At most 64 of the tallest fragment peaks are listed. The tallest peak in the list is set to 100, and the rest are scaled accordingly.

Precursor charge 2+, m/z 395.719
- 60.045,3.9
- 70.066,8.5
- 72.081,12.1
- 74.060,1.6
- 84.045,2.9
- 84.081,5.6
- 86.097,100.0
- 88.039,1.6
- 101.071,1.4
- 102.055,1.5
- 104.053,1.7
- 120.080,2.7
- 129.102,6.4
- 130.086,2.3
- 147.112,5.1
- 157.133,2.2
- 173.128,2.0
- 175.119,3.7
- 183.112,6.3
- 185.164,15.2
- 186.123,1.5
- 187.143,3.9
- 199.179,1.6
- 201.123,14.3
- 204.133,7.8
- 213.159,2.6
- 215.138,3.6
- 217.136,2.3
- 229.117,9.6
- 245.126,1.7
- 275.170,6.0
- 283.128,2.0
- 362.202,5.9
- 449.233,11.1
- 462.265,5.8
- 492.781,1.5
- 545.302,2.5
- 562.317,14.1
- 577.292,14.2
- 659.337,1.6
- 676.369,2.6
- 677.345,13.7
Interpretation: LDLSSAGK (prob. 99%)
Mods: none
Molecular formula: C33H59N9O13
Bonds covered: 7 of 7
From protein: Probable transporter AQR1 (AQR1, P53943)
Position in protein: 327-334
Organism: Saccharomyces cerevisiae
Observed mass: 789.423 Da
Residues whose order the peaks leave open: none
Annotation:
mz,ion
60.045,imm(S)
84.081,imm(K-NH3)
86.097,imm(L/I)
88.039,imm(D)
129.102,y1-H2O
130.086,y1-NH3
147.112,y1
186.123,y2-H2O
201.123,a2
204.133,y2
229.117,b2
275.170,y3
362.202,y4
449.233,y5
562.317,y6
659.337,y7-H2O
677.345,y7

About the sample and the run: Organism of origin: Saccharomyces cerevisiae. Conditions of this sample: material: whole cell lysate, affinity pulldown eluate; medium: YPD; time: mid-exponential phase. For digestion, trypsin was used. Instrument | Q Exactive.